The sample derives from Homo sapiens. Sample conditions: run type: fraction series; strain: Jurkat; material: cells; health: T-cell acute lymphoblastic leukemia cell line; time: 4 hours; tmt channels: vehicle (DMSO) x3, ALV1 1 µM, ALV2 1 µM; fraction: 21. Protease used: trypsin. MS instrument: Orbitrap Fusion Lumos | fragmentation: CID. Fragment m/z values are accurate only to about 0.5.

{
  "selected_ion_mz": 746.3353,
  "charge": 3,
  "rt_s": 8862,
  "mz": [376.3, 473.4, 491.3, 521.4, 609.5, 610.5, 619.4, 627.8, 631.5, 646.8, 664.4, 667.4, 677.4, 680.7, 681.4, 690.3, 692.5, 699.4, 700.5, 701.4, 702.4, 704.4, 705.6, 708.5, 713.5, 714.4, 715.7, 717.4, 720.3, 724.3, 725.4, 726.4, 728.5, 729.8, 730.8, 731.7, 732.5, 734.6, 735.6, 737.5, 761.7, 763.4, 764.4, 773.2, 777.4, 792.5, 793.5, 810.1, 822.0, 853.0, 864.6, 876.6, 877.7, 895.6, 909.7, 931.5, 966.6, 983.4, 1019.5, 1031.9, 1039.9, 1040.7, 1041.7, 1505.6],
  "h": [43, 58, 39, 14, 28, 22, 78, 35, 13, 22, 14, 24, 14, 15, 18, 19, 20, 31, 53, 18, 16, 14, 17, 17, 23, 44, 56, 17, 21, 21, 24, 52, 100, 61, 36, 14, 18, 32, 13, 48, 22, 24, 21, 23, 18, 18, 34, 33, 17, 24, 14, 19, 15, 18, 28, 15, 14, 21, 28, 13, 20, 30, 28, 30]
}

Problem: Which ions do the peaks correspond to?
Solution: 619.4 (y3), 376.3 (y1), 491.3 (y2), 627.8 (y8^2+), 810.1 (b13^2+), 1505.6 (b12), 983.4 (b8), 732.5 (y4), 895.6 (y5 or y12^2+), 822.0 (y11^2+), 931.5 (b15^2+), 677.4 (y9^2+)

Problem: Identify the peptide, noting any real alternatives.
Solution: {"GNEFFC(cam)EVDEDYIQDK(tmt)": "confident"}